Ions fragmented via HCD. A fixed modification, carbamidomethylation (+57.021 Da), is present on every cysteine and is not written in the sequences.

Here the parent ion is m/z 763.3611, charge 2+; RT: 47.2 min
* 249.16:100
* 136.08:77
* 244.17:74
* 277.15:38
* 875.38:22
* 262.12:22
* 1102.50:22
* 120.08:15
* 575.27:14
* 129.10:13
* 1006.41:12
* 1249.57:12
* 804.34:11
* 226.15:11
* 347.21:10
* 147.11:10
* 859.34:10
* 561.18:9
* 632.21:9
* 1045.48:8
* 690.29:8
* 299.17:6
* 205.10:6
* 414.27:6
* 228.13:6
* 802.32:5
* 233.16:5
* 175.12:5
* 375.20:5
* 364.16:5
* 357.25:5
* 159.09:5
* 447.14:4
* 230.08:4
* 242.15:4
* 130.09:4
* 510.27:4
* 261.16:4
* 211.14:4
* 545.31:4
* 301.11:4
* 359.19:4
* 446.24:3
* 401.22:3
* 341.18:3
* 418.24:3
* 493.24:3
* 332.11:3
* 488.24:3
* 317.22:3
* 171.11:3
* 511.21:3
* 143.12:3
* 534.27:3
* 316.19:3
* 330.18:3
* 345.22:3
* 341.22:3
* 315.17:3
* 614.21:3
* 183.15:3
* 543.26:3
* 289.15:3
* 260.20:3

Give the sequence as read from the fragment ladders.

The precursor m/z of 763.3611 at charge 2+ translates to a neutral mass of 1524.708 Da.

y series, reading in from the C-terminus, initial value water plus a proton (19.018):
y1 147.11: +128.09 = K
y2 244.17: +97.06 = P
y3 359.19: +115.02 = D
y4 488.24: +129.05 = E
y5 575.27: +87.03 = S
y6 690.29: +115.02 = D
y7 804.34: +114.05 = N
y8 875.38: +71.04 = A
y10 1045.48: +170.10 = a gap that fits A + V, or G + L/I (order open)
y11 1102.50: +57.02 = G
y12 1249.57: +147.07 = F
MH+ minus the last y ion: 276.14 = a gap that fits L/I + Y (order open)

Putting the steps together: (276.14 Da)FG(170.10 Da)ANDSEDPK. This is not a full sequence.

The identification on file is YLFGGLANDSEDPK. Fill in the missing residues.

276.14 = YL (calculated 276.147)
170.10 = GL (calculated 170.106)
Whole peptide: calculated 1524.710 Da, measured 1524.708.

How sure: 0.99
Peak labels: 120.08: imm. F | 129.10: y1-H2O | 130.09: y1-NH3 | 136.08: imm. Y | 143.12: internal GL-CO | 147.11: y1 | 171.11: internal GL | 205.10: internal FG | 226.15: y2-H2O | 228.13: internal GGL | 230.08: internal ND | 233.16: internal LF-CO | 242.15: internal GLA | 244.17: y2 | 249.16: a2 | 261.16: internal LF | 262.12: internal FGG | 277.15: b2 | 299.17: internal LAN | 301.11: internal AND | 332.11: internal DSE | 341.18: y3-H2O | 359.19: y3 | 375.20: internal LFGG | 447.14: internal DSED | 488.24: y4 | 575.27: y5 | 690.29: y6 | 804.34: y7 | 875.38: y8 | 1045.48: y10 | 1102.50: y11 | 1249.57: y12